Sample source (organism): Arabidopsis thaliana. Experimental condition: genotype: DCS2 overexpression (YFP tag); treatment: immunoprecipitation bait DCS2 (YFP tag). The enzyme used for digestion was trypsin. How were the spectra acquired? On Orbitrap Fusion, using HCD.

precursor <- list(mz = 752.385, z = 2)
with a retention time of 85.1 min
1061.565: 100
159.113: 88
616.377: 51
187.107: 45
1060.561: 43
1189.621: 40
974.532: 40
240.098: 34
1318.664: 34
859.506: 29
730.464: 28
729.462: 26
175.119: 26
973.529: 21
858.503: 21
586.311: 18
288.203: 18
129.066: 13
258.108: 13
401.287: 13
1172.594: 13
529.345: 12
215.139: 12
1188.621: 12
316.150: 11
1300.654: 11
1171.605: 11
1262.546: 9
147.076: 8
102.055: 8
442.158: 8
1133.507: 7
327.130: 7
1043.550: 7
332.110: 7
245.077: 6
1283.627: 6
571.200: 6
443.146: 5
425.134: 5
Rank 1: SVEQSDELSQLLR, 99%
Modifications: none
Calculated monoisotopic mass: 1502.7577 Da
Matched intensity: 52%
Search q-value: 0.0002
Neutral mass: 1502.755 Da
Residues whose order the peaks leave open: S1-V2
Assigned peaks:
1061.565: 100 <?>
159.113: 88 <a2>
616.377: 51 <y5>
187.107: 45 <b2>
1060.561: 43 <y9>
1189.621: 40 <?>
974.532: 40 <?>
240.098: 34 <EQ-H2O internal>
1318.664: 34 <?>
859.506: 29 <?>
730.464: 28 <?>
729.462: 26 <y6>
175.119: 26 <y1>
973.529: 21 <y8>
858.503: 21 <y7>
586.311: 18 <?>
288.203: 18 <y2>
129.066: 13 <?>
258.108: 13 <EQ internal>
401.287: 13 <y3>
1172.594: 13 <?>
529.345: 12 <y4>
215.139: 12 <?>
1188.621: 12 <y10>
316.150: 11 <b3>
1300.654: 11 <?>
1171.605: 11 <?>
1262.546: 9 <?>
147.076: 8 <?>
102.055: 8 <immonium E>
442.158: 8 <?>
1133.507: 7 <?>
327.130: 7 <?>
1043.550: 7 <?>
332.110: 7 <SDE internal>
245.077: 6 <DE internal>
1283.627: 6 <?>
571.200: 6 <?>
443.146: 5 <?>
425.134: 5 <?>